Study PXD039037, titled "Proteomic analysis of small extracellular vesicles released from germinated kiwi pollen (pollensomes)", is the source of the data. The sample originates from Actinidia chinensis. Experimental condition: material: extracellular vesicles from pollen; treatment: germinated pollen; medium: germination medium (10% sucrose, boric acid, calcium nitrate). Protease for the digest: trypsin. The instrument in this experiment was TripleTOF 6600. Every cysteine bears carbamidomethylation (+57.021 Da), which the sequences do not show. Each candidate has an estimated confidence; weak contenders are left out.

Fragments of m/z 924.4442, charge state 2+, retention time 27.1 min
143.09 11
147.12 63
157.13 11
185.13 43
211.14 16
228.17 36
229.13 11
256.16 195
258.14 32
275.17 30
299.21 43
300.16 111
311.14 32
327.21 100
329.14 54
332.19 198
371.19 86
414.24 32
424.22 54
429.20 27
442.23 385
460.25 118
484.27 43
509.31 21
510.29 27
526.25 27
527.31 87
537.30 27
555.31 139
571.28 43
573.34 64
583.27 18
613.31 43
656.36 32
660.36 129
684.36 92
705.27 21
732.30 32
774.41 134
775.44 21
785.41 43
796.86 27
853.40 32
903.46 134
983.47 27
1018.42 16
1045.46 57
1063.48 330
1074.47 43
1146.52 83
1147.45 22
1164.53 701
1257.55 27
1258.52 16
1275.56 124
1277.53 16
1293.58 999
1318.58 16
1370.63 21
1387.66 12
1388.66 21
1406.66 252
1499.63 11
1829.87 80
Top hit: AAIADIETCENSLQGQK - 99%
PTMs: only the fixed ones; Theoretical neutral mass: 1846.8731 Da; Explained intensity: 85%; Cleavages seen: 15 of 16; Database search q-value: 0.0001; Protein match: Pectinesterase (CEY00_Acc29727, A0A2R6PDR9); Protein positions: 137-153; Order not fixed by the main ion series: none
What each peak is:
- y1, 147.12
- a3, 228.17
- b3, 256.16
- y2, 275.17
- a4, 299.21
- int IAD, 300.16
- b4, 327.21
- y3, 332.19
- a5, 414.24
- b5-H2O, 424.22
- int ADIE, 429.20
- b5, 442.23
- y4, 460.25
- b6-H2O, 537.30
- b6, 555.31
- y5, 573.34
- a7, 656.36
- y6, 660.36
- b7, 684.36
- y7, 774.41
- b8, 785.41
- y14²⁺, 796.86
- y15²⁺, 853.40
- y8, 903.46
- y9-H2O, 1045.46
- y9, 1063.48
- b10, 1074.47
- y10-H2O, 1146.52
- y10, 1164.53
- b12-H2O, 1257.55
- b12-NH3, 1258.52
- b12, 1275.56
- y11, 1293.58
- b13-H2O, 1370.63
- b13, 1388.66
- y12, 1406.66